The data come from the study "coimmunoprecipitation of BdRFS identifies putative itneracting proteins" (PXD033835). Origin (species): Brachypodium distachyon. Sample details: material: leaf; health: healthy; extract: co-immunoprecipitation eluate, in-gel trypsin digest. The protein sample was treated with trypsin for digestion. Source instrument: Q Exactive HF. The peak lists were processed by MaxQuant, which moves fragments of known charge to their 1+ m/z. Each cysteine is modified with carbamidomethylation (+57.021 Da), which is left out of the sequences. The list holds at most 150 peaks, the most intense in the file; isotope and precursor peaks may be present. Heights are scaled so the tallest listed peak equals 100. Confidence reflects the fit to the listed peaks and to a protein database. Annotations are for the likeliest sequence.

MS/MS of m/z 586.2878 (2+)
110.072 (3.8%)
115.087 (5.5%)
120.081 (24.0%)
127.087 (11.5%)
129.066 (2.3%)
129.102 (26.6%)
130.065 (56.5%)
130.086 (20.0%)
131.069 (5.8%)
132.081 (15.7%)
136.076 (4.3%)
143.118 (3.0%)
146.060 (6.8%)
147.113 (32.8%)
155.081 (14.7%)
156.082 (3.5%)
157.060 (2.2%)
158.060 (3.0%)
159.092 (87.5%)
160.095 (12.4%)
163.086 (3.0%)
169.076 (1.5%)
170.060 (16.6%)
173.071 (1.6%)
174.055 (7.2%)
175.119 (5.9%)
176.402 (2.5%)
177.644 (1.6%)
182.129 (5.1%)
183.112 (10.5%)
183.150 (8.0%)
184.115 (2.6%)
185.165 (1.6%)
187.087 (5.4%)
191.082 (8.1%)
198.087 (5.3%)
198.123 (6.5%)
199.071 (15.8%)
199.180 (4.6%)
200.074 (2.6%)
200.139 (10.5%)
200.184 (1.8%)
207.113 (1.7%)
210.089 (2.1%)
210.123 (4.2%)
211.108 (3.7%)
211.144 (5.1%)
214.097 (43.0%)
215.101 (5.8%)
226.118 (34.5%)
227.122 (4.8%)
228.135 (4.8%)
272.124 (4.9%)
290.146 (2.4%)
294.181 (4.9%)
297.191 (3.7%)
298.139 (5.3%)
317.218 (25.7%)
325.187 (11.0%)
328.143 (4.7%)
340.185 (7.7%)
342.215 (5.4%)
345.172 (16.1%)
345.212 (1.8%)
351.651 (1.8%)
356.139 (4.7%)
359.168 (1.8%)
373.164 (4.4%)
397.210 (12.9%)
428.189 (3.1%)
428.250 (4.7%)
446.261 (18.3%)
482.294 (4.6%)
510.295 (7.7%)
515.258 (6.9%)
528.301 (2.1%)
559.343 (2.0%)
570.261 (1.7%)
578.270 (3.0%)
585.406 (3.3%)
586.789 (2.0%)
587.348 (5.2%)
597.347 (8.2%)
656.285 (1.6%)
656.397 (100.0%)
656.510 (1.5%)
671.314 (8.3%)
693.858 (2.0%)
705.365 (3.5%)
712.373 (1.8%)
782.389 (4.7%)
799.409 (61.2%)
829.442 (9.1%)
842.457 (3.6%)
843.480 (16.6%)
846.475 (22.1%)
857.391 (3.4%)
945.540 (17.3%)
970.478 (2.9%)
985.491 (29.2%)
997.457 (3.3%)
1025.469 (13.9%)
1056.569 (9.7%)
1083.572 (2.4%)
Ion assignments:
- y1, 147.113
- y2, 294.181
- y4, 597.347
- y5, 712.373
- y6, 799.409
- y7, 985.491
- b2, 373.164
- b7, 1025.469
- y1-H2O, 129.102
- y1-NH3, 130.086
- y6-NH3, 782.389
- a2, 345.172
- internal-SDR, 359.168
- imm F, 120.081
- imm W, 159.092
- imm W+i, 160.095
Best candidate: WWSDRFFK - secure, 99%
Molecular formula: C59H74N14O12
Calculated monoisotopic mass: 1170.5611 Da
Explained intensity: 32%
Bond coverage: 6 of 7
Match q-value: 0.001
Order not shown by the fragments: R5-F6